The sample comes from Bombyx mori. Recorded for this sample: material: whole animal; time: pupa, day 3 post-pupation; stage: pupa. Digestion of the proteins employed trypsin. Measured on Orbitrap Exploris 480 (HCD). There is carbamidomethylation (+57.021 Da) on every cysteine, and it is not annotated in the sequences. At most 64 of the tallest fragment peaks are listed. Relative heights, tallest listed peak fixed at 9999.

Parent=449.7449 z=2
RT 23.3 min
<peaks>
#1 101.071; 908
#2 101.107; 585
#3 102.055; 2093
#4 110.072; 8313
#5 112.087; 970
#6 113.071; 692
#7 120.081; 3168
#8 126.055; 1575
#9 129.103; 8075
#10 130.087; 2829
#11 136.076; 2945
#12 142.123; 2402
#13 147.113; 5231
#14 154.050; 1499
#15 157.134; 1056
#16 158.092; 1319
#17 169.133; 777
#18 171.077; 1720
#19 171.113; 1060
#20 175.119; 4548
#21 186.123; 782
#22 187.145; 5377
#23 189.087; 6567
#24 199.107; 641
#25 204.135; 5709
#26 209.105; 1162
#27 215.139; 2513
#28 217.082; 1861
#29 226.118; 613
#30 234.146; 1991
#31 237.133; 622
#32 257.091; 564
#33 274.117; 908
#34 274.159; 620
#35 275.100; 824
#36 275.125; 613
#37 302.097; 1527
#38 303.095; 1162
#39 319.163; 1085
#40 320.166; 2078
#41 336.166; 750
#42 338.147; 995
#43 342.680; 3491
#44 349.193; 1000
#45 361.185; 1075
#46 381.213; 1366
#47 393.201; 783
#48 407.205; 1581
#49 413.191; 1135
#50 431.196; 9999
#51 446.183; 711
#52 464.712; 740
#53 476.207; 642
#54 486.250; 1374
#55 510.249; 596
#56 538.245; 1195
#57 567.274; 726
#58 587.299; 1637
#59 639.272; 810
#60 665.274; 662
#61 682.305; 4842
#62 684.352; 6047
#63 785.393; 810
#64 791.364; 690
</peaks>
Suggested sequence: ITPTHAMK, 0.99
Elemental formula: C39H67N11O11S; Calculated monoisotopic mass: 897.4742 Da; Share of listed intensity explained: 39%; Organism: Bombyx mori; Measured neutral mass: 897.475 Da; Order not shown by the fragments: A6-M7
Annotated peaks:
<peaks>
#1 101.071; 908 = ?
#2 101.107; 585 = imm(K)
#3 102.055; 2093 = ?
#4 110.072; 8313 = imm(H)
#5 112.087; 970 = ?
#6 113.071; 692 = ?
#7 120.081; 3168 = ?
#8 126.055; 1575 = ?
#9 129.103; 8075 = y1-H2O
#10 130.087; 2829 = y1-NH3
#11 136.076; 2945 = ?
#12 142.123; 2402 = ?
#13 147.113; 5231 = y1
#14 154.050; 1499 = ?
#15 157.134; 1056 = ?
#16 158.092; 1319 = ?
#17 169.133; 777 = ?
#18 171.077; 1720 = ?
#19 171.113; 1060 = ?
#20 175.119; 4548 = ?
#21 186.123; 782 = ?
#22 187.145; 5377 = a2
#23 189.087; 6567 = ?
#24 199.107; 641 = ?
#25 204.135; 5709 = ?
#26 209.105; 1162 = ?
#27 215.139; 2513 = b2
#28 217.082; 1861 = ?
#29 226.118; 613 = ?
#30 234.146; 1991 = ?
#31 237.133; 622 = ?
#32 257.091; 564 = ?
#33 274.117; 908 = ?
#34 274.159; 620 = ?
#35 275.100; 824 = ?
#36 275.125; 613 = ?
#37 302.097; 1527 = ?
#38 303.095; 1162 = ?
#39 319.163; 1085 = ?
#40 320.166; 2078 = ?
#41 336.166; 750 = internal-PTH
#42 338.147; 995 = ?
#43 342.680; 3491 = y6²⁺
#44 349.193; 1000 = y3
#45 361.185; 1075 = ?
#46 381.213; 1366 = ?
#47 393.201; 783 = y7²⁺
#48 407.205; 1581 = internal-PTHA
#49 413.191; 1135 = ?
#50 431.196; 9999 = ?
#51 446.183; 711 = ?
#52 464.712; 740 = ?
#53 476.207; 642 = ?
#54 486.250; 1374 = y4
#55 510.249; 596 = ?
#56 538.245; 1195 = internal-PTHAM
#57 567.274; 726 = ?
#58 587.299; 1637 = y5
#59 639.272; 810 = ?
#60 665.274; 662 = ?
#61 682.305; 4842 = ?
#62 684.352; 6047 = y6
#63 785.393; 810 = y7
#64 791.364; 690 = ?
</peaks>